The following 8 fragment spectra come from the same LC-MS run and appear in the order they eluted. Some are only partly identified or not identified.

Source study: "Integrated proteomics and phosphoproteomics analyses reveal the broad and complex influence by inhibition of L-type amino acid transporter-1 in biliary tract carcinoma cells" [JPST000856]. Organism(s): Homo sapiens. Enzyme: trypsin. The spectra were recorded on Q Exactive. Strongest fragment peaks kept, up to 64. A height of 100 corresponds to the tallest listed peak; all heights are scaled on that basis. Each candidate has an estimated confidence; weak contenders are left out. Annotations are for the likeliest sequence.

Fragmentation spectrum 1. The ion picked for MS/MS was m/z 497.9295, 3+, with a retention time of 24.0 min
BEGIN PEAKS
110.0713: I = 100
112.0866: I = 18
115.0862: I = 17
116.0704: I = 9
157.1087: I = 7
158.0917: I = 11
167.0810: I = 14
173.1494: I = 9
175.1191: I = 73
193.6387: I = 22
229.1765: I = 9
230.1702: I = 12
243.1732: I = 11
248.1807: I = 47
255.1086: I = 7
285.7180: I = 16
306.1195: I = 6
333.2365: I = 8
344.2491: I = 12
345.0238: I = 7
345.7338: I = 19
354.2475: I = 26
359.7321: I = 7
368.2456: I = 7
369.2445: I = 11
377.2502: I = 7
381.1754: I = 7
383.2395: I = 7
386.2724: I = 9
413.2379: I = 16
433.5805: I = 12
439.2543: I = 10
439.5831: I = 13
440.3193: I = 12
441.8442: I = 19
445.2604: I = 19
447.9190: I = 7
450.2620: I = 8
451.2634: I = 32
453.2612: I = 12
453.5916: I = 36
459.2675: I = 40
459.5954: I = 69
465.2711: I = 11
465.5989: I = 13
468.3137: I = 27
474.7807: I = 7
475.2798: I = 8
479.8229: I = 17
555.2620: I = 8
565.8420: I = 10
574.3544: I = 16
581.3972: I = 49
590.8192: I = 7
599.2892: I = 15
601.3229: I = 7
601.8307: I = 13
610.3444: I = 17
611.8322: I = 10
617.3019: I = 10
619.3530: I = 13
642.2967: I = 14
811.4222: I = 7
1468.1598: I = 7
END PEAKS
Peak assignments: 110.07: H immonium; 175.12: y1; 581.40: b3-NH3; 468.31: b2-NH3; 193.64: b1²⁺; 112.09: R-NH3 immonium; 610.34: b9-H3PO4²⁺; 601.83: b8²⁺; 230.17: cleaved tag; 465.27: precursor-H3PO4³⁺; 158.09: y1-NH3; 243.17: b2²⁺; 386.27: b1; 475.28: b7-H3PO4²⁺ M+1; 157.11: y1-H2O; 474.78: b7-H3PO4²⁺; 359.73: b4-NH3²⁺; 368.25: b4²⁺
Candidates, best first:
#1 (+229.16)-RVLHSGS(+79.97)RDR (prob. 0.55)
#2 (+229.16)-RVLHS(+79.97)GSRDR (prob. 0.45)
The peaks do not settle the modification site.
From protein: Zinc finger CCCH domain-containing protein 13 (ZC3H13, Q5T200)

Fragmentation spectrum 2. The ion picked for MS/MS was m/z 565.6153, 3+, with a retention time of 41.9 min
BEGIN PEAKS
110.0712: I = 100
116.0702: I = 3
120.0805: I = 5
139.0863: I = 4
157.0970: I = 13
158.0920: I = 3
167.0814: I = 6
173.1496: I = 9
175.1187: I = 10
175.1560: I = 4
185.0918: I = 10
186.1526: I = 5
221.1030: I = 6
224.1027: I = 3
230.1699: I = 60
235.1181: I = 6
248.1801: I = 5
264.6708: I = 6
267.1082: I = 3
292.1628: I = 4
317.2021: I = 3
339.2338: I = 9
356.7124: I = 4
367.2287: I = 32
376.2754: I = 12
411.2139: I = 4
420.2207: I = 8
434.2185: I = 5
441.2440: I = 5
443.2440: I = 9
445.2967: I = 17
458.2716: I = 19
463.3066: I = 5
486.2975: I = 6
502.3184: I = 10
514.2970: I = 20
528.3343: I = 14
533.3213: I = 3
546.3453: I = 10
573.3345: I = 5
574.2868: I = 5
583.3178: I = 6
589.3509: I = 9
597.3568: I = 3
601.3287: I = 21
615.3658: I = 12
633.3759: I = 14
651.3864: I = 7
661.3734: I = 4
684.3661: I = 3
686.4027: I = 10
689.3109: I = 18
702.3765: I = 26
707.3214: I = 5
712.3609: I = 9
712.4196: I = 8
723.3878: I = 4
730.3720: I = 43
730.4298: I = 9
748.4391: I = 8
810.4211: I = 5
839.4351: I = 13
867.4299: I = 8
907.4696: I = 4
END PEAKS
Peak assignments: 110.07: H immonium; 230.17: cleaved tag; 730.37: b4; 367.23: b1; 702.38: a4; 601.33: b3; 514.30: b2; 445.30: y2-H2O; 633.38: y4-H3PO4; 157.10: PS-CO internal; 839.44: a5; 376.28: y1; 185.09: PS internal; 546.35: y3-H3PO4; 339.23: a1; 712.36: b4-H2O; 730.43: y5-H3PO4; 867.43: b5; 235.12: HP internal; 167.08: PS-H2O internal; 583.32: b3-H2O; 486.30: a2; 120.08: F immonium; 434.22: b5²⁺; 573.33: a3; 463.31: y2; 292.16: b3-H2O²⁺; 267.11: EH internal
Candidates, best first:
#1 (+229.16)-HFSEHPST(+79.97)SK(+229.16) (prob. 0.55)
#2 (+229.16)-HFSEHPSTS(+79.97)K(+229.16) (prob. 0.35)
#3 (+229.16)-HFSEHPS(+79.97)TSK(+229.16) (prob. 0.10)
The peaks do not settle the modification site.
From protein: 17S U2 SnRNP complex component HTATSF1 (HTATSF1, O43719)

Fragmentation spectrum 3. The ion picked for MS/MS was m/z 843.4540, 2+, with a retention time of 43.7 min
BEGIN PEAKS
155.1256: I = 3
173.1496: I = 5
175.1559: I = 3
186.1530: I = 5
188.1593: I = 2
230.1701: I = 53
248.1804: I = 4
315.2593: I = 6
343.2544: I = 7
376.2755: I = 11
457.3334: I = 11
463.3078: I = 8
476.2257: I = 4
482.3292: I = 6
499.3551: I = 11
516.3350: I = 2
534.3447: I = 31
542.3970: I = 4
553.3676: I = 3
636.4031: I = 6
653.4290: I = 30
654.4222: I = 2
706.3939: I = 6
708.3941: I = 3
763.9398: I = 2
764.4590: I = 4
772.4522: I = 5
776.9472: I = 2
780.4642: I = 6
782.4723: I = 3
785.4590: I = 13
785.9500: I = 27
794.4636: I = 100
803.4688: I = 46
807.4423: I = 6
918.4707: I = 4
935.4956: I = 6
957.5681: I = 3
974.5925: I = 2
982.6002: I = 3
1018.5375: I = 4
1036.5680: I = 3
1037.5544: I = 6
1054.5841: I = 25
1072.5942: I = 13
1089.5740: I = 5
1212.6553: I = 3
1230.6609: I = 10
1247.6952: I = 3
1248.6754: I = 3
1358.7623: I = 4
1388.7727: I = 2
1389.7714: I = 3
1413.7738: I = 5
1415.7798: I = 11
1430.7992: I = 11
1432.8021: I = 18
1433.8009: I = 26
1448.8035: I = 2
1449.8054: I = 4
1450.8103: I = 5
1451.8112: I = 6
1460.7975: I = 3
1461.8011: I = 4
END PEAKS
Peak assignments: 794.46: precursor-H3PO4²⁺; 230.17: cleaved tag; 534.34: y3; 653.43: b4-H3PO4; 1054.58: b8-H3PO4; 376.28: y1; 499.36: b2; 463.31: y2; 343.25: b1; 807.44: y6; 315.26: a1; 482.33: b2-NH3; 706.39: y5; 935.50: y7; 1089.57: y9-H3PO4; 918.47: y7-NH3; 542.40: a3; 1018.54: y8-H3PO4; 1212.66: b10-H3PO4; 553.37: b3-NH3; 516.34: y3-H2O
Candidates, best first:
#1 (+229.16)-IRAT(+79.97)QTGDASK(+229.16) (prob. 0.99)
Modifications: a TMT 6/10/11-plex tag on the N-terminus, phosphorylation on T4 and a TMT 6/10/11-plex tag on K11
Calculated monoisotopic mass: 1684.8915 Da
Cleavages seen: 8 of 10
From protein: Filamin-B (FLNB, O75369)

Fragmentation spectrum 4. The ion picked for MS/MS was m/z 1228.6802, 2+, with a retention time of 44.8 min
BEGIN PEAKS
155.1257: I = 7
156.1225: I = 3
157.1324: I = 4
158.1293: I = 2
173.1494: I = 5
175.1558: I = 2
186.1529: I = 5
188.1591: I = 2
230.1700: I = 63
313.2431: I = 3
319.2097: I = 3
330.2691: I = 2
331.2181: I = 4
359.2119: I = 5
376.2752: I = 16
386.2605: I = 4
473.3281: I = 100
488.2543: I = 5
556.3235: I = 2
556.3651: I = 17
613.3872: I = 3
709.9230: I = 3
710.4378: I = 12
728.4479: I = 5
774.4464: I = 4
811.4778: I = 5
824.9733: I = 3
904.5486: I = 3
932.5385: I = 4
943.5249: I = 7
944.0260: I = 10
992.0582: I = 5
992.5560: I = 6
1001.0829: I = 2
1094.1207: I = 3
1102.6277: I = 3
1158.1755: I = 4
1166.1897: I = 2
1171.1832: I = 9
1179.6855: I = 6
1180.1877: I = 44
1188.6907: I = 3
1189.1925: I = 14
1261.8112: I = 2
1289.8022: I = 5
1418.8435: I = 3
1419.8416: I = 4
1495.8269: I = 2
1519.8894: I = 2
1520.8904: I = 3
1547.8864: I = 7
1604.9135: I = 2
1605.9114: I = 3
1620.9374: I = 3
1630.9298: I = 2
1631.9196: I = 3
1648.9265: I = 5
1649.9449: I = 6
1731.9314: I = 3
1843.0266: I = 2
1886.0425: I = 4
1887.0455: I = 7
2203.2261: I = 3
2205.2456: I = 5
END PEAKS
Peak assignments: 473.33: y2; 230.17: cleaved tag; 556.37: y3-H3PO4; 376.28: y1; 710.44: y5-H3PO4; 944.03: b11-H3PO4²⁺ M+1; 1887.05: b11-H3PO4 M+1; 1547.89: b7; 943.52: b11-H3PO4²⁺; 992.56: b12-H3PO4²⁺ M+1; 1179.69: precursor-H3PO4²⁺; 359.21: b1; 1289.80: b5; 1648.93: b8; 488.25: b2; 992.06: b12-H3PO4²⁺; 774.45: b7²⁺; 932.54: b4; 331.22: a1; 1886.04: b11-H3PO4; 1419.84: b6 M+1; 1418.84: b6; 824.97: b8²⁺; 1620.94: a8; 1520.89: a7 M+1; 904.55: a4; 1631.92: b8-NH3; 613.39: y4-H3PO4; 709.92: b6²⁺; 1630.93: b8-H2O; 1261.81: a5; 1519.89: a7
Candidates, best first:
#1 (+229.16)-EESK(+229.16)K(+229.16)EETPGT(+79.97)PK(+229.16) (prob. 0.98)
Modifications: a TMT 6/10/11-plex tag on the N-terminus, a TMT 6/10/11-plex tag on K4, a TMT 6/10/11-plex tag on K5, phosphorylation on T11 and a TMT 6/10/11-plex tag on K13
Calculated monoisotopic mass: 2455.3383 Da
Cleavages seen: 9 of 12
From protein: Translocation protein SEC62 (SEC62, Q99442)

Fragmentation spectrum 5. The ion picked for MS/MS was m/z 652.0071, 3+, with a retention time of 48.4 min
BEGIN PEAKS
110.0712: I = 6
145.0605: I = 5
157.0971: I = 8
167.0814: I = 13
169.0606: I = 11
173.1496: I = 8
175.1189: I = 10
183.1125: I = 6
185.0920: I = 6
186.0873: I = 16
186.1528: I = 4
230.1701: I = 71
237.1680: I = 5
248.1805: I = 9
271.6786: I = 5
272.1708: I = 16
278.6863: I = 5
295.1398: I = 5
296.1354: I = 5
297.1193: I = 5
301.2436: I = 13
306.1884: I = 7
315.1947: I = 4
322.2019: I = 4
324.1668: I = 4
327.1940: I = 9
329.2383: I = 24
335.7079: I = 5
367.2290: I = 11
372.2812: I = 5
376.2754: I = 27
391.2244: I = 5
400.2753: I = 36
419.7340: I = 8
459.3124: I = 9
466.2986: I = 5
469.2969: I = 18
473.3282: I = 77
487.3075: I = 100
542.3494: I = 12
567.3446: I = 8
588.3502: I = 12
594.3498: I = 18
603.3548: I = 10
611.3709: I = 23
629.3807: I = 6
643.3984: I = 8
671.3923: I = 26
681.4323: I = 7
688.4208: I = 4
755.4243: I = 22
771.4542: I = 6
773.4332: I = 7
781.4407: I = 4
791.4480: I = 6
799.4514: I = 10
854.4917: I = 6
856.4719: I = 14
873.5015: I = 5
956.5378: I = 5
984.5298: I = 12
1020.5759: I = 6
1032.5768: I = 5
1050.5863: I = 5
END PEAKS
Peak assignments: 487.31: b3; 473.33: y2; 230.17: cleaved tag; 400.28: b2; 376.28: y1; 671.39: b5; 329.24: b1; 469.30: b3-H2O; 186.09: QG internal; 856.47: b7; 167.08: SP-H2O internal; 301.24: a1; 984.53: b8; 542.35: y3-H3PO4; 799.45: b6; 459.31: a3; 157.10: VG internal; 643.40: a5; 773.43: y6-H3PO4; 771.45: a6; 185.09: SP internal; 629.38: y4-H3PO4; 237.17: y2²⁺; 372.28: a2; 956.54: a8; 271.68: y3-H3PO4²⁺; 145.06: GS internal; 315.19: y4-H3PO4²⁺; 781.44: b6-H2O
Candidates, best first:
#1 (+229.16)-VASPSQGQVGSSS(+79.97)PK(+229.16) (prob. 0.98)
Modifications: a TMT 6/10/11-plex tag on the N-terminus, phosphorylation on S13 and a TMT 6/10/11-plex tag on K15
Calculated monoisotopic mass: 1952.9974 Da
Cleavages seen: 9 of 14
From protein: Plakophilin-4 (PKP4, Q99569)

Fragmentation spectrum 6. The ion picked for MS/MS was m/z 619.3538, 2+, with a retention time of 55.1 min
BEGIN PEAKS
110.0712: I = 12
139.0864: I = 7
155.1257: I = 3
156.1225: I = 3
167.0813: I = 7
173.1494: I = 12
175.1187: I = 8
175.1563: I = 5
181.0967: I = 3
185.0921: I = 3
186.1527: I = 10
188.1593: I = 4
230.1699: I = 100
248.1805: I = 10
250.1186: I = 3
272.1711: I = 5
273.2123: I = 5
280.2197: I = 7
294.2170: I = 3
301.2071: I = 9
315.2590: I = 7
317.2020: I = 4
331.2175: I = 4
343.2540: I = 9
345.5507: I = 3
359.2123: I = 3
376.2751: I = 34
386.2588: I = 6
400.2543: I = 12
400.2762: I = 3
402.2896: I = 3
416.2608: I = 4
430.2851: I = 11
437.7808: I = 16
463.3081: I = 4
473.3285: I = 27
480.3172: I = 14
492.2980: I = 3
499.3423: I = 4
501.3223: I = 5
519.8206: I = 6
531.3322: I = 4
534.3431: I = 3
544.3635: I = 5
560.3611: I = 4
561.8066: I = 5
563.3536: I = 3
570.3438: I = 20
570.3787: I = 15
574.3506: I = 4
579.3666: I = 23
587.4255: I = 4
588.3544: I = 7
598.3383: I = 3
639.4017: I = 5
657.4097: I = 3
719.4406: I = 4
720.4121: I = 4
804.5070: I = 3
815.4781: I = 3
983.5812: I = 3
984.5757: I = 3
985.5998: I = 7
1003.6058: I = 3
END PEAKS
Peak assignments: 230.17: cleaved tag; 376.28: y1; 473.33: y2; 570.34: b4-H3PO4; 570.38: y3; 430.29: b2; 343.25: b1; 315.26: a1; 501.32: b3; 639.40: y4-H3PO4; 402.29: a2
Candidates, best first:
#1 (+229.16)-LSAS(+79.97)PPK(+229.16) (prob. 0.99)
Modifications: a TMT 6/10/11-plex tag on the N-terminus, phosphorylation on S4 and a TMT 6/10/11-plex tag on K7
Calculated monoisotopic mass: 1236.6885 Da
Cleavages seen: 6 of 6
From protein: Ubiquitin carboxyl-terminal hydrolase 33 (USP33, Q8TEY7)

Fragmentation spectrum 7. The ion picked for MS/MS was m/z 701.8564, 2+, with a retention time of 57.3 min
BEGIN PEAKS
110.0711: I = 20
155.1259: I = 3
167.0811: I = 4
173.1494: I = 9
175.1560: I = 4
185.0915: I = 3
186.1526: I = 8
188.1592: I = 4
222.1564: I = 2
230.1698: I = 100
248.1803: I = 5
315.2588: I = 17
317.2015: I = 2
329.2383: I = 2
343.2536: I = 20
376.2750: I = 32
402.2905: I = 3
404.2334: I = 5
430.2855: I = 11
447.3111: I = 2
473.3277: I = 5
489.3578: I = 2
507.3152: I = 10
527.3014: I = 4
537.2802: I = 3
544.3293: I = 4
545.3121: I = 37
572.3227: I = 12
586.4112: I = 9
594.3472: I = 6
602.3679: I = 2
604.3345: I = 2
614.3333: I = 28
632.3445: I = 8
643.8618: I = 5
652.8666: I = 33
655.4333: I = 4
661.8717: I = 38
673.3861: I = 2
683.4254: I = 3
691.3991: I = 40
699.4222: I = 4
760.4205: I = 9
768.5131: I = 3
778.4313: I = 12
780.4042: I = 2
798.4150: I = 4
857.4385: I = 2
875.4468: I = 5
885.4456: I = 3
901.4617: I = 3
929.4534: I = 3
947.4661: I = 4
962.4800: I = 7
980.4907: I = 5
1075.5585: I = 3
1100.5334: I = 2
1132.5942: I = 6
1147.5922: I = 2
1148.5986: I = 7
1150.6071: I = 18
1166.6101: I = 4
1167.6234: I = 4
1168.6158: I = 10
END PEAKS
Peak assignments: 230.17: cleaved tag; 691.40: y4; 545.31: b3; 652.87: precursor-H3PO4²⁺; 376.28: y1; 614.33: b4-H3PO4; 343.25: b1; 315.26: a1; 430.29: b2; 507.32: y2; 760.42: y5-H3PO4; 962.48: y7-H3PO4; 594.35: y3; 875.45: y6-H3PO4; 798.42: b6-H3PO4; 527.30: b3-H2O; 167.08: PS-H2O internal; 185.09: PS internal; 402.29: a2; 929.45: b7-H3PO4; 673.39: y4-H2O
Candidates, best first:
#1 (+229.16)-LSDS(+79.97)PSMK(+229.16) (prob. 0.99)
Modifications: a TMT 6/10/11-plex tag on the N-terminus, phosphorylation on S4 and a TMT 6/10/11-plex tag on K8
Calculated monoisotopic mass: 1401.6981 Da
Cleavages seen: 7 of 7
From protein: Polymerase delta-interacting protein 3 (POLDIP3, Q9BY77)

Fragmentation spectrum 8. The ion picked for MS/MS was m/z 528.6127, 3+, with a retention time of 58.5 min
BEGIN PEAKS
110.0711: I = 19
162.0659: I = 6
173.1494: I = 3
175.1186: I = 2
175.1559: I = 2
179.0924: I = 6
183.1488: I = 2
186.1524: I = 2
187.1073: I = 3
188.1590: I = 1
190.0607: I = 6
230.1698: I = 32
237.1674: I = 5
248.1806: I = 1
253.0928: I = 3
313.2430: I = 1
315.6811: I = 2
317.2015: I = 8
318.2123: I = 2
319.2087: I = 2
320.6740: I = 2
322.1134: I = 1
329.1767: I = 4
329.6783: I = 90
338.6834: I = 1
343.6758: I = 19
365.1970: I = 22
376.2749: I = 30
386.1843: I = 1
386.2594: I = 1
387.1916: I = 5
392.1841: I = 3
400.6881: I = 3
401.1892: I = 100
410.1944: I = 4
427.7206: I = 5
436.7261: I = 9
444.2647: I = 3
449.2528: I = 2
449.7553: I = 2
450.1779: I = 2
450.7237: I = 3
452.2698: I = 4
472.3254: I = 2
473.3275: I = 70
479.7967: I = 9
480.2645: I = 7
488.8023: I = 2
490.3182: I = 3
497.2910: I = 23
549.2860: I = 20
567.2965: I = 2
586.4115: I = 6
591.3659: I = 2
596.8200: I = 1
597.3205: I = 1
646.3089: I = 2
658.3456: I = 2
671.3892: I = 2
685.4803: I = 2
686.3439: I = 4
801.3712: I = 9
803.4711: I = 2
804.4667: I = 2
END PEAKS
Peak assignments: 401.19: b5-H3PO4²⁺; 473.33: y2; 230.17: cleaved tag; 376.27: y1; 549.29: b3-H3PO4; 343.68: b4-H3PO4²⁺; 110.07: H immonium; 801.37: b5-H3PO4; 317.20: b1; 480.26: b2; 586.41: y3; 237.17: y2²⁺; 452.27: a2; 686.34: b4-H3PO4; 450.72: b6-H3PO4²⁺; 253.09: HD internal; 685.48: y4; 450.18: b5²⁺
Candidates, best first:
#1 (+229.16)-SYS(+79.97)HDVLPK(+229.16) (prob. 0.99)
Modifications: a TMT 6/10/11-plex tag on the N-terminus, phosphorylation on S3 and a TMT 6/10/11-plex tag on K9
Calculated monoisotopic mass: 1582.8162 Da
Cleavages seen: 6 of 8
From protein: GRB2-associated-binding protein 1 (GAB1, Q13480)